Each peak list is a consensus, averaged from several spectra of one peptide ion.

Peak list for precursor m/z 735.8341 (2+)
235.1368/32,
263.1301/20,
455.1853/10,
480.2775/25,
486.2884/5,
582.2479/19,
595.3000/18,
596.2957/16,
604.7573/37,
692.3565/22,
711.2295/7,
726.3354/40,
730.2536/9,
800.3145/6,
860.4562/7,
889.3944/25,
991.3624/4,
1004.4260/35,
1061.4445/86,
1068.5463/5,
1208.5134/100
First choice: YVFGDYMDVYAK (secure, 99%)
Mods: none; Molecular formula: C70H95N13O20S; Share of listed intensity explained: 84%
Annotated peaks: 235.1368 a2 | 263.1301 b2 | 480.2775 y4 | 582.2479 b5 | 595.3000 y5 | 604.7573 y10²⁺ | 726.3354 y6 | 889.3944 y7 | 991.3624 b8 | 1004.4260 y8 | 1061.4445 y9 | 1208.5134 y10

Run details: The sample was sourced from Zea mays. Which fragmentation method? CID.